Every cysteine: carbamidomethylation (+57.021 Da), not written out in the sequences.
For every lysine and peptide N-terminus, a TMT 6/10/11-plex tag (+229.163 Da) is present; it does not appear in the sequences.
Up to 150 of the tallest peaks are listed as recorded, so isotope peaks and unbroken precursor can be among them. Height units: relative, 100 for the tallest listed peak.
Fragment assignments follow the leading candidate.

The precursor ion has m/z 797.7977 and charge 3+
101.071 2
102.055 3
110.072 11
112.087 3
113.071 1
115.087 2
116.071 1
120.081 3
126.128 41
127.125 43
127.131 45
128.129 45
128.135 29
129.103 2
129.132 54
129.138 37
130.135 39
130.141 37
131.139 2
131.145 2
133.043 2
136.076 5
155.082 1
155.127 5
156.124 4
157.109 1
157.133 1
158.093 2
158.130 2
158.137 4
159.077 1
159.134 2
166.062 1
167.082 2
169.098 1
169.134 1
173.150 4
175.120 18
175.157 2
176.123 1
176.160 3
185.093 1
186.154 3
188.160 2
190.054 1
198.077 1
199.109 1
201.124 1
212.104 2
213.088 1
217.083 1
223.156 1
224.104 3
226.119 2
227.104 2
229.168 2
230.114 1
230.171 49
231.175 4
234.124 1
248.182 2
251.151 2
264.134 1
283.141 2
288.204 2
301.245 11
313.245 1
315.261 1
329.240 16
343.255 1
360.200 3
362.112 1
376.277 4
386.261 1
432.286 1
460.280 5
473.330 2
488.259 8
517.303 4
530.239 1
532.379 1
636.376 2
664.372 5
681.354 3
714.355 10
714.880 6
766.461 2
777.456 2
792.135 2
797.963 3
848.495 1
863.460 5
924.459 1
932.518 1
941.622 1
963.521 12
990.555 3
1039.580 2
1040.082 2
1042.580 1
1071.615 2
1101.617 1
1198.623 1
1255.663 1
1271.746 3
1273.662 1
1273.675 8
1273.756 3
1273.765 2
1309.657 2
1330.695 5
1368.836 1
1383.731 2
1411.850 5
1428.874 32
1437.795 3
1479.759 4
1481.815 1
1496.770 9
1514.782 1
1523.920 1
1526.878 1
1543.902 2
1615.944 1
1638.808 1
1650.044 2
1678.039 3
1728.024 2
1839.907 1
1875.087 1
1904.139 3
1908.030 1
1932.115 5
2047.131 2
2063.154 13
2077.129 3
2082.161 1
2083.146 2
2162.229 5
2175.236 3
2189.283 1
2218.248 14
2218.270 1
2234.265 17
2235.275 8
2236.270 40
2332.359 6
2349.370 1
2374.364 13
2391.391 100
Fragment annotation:
101.071: immonium Q
102.055: immonium E
112.087: immonium R-NH3
120.081: immonium F
126.128: tag reporter
127.125: tag reporter
127.131: tag reporter
128.129: tag reporter
128.135: tag reporter
129.132: tag reporter
129.138: tag reporter
130.135: tag reporter
130.141: tag reporter
131.139: tag reporter
131.145: tag reporter
157.109: y1-H2O
158.093: y1-NH3
175.120: y1
176.123: y1 13C
230.171: tag ion
231.175: tag ion 13C
301.245: a1
329.240: b1
360.200: y3
432.286: a2
460.280: b2
488.259: y4
517.303: b3
636.376: a4
664.372: b4
714.355: y6
777.456: b5
848.495: b6
941.622: int. KKPE
963.521: b7
1071.615: y7
1411.850: y8-NH3
1428.874: y8
1526.878: y9-NH3
1543.902: y9
1650.044: a9
1678.039: b9
1728.024: y11
1875.087: y12
1904.139: b11
1932.115: y13
2063.154: y14
2391.391: p
Assignment: VMGFLADKKPEQGQR
Confidence: 0.99
Calculated monoisotopic mass: 2390.3713 Da
Precursor mass error: -0.0 ppm
Cleavages seen: 12 of 14
Protein match: Cleavage and polyadenylation specificity factor subunit 3 (CPSF3, Q9UKF6)
Organism: Homo sapiens
Observed mass: 2390.371 Da
Order taken from the database: P10-E11, G13-Q14

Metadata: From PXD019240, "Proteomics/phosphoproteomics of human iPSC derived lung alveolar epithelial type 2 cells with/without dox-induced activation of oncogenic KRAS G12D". The specimen is from Homo sapiens. Sample details: strain: iPSC line with NKX2-1 GFP and SFTPC tdTomato reporters; material: iPSC-derived alveolar epithelial type 2 cells; genotype: doxycycline-inducible KRAS G12D in AAVS1; extract: whole proteome; tmt mix: doxycycline vs vehicle. Digestion of the proteins employed trypsin. Mass spectrometer: Q Exactive HF-X. The software merged each recognised isotope cluster into one peak at charge 1.